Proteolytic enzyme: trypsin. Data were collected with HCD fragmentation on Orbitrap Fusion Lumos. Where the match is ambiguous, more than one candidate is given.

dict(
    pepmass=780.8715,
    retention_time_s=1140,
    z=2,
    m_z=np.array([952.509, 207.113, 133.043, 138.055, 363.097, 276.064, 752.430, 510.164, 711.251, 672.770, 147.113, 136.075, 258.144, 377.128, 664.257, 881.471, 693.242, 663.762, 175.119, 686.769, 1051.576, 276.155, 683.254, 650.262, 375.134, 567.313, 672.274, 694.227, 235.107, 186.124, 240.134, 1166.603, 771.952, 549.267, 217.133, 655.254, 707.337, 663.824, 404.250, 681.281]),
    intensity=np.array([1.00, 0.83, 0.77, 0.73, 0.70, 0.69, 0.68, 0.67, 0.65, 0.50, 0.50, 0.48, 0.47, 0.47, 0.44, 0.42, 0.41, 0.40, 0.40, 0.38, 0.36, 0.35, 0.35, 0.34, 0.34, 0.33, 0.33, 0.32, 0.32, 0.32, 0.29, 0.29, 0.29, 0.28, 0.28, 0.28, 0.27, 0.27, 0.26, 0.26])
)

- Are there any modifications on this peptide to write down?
  Yes, specifically carbamidomethylation on C3.

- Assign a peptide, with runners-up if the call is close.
  FSC[Carbamidomethyl]DVAEGKYKEK
Conf.: confident

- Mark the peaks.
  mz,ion
147.113,y1
276.155,y2
404.250,y3
567.313,y4
752.430,y6
881.471,y7
952.509,y8
1051.576,y9
1166.603,y10
663.824,y11(2+)
707.337,y12(2+)
235.107,b2
510.164,b4
258.144,y2-H2O
377.128,b3-H2O
207.113,a2
186.124,int. GK
276.064,int. C[Carbamidomethyl]D
363.097,int. SC[Carbamidomethyl]D
375.134,int. C[Carbamidomethyl]DV
133.043,imm. C(cam)
136.075,imm. Y

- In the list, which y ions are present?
  y1, y2, y3, y4, y6, y7, y8, y9, y10, y11 and y12.